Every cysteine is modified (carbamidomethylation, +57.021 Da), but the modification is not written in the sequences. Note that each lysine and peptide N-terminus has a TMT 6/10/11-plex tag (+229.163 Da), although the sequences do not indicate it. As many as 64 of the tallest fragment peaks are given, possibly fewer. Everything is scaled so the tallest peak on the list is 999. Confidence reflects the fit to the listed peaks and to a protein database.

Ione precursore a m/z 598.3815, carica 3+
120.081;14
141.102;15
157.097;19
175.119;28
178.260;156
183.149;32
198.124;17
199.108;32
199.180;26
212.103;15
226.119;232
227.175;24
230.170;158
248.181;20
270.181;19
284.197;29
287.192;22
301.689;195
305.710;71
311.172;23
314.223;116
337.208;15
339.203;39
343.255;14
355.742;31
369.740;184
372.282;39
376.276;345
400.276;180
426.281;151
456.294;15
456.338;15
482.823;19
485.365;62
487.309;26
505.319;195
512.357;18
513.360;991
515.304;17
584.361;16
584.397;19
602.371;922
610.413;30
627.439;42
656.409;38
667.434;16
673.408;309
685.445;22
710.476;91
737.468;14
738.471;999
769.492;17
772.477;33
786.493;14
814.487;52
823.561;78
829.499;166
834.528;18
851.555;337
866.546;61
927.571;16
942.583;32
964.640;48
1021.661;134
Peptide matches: {"GLIPQLIGVAPEK": "medium", "GLLPQLLGVAPEK": "very low"}
Precursor neutral mass: 1792.123 Da
Ions assigned for the first candidate: 157.097 (int GV) | 198.124 (int PQ-CO) | 199.180 (int LI-CO) | 226.119 (int PQ) | 227.175 (int LI) | 230.170 (whole tag) | 270.181 (int IGV) | 284.197 (int LIG) | 287.192 (b1) | 301.689 (y3^2) | 337.208 (y4^2) | 339.203 (int IPQ) | 372.282 (a2) | 376.276 (y1) | 400.276 (b2) | 485.365 (a3) | 487.309 (y2-H2O) | 505.319 (y2) | 513.360 (b3) | 584.361 (y3-H2O) | 602.371 (y3) | 610.413 (b4) | 673.408 (y4) | 710.476 (a5) | 738.471 (b5) | 772.477 (y5) | 823.561 (a6) | 829.499 (y6) | 834.528 (b6-NH3) | 851.555 (b6) | 942.583 (y7) | 964.640 (b7) | 1021.661 (b8)
Probably mixed in: LLGATELPIVTPALR [z=3] - 175.119 (y1) | 456.294 (y4) | 456.338 (b2) | 584.397 (b4) | 656.409 (y6) | 685.445 (b5) | 769.492 (y7) | 814.487 (b6) | 866.546 (y8) | 927.571 (b7)

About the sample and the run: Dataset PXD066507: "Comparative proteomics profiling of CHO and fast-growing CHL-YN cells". The sample was prepared from Cricetulus griseus. Recorded for this sample: tmt channels: CHO-K1-IgG cells, CHL-YN-IgG cells, lung tissue (triplicates); fraction: 23. Proteins were subjected to digestion with trypsin. MS2 spectra: HCD, acquired on Orbitrap Fusion Lumos.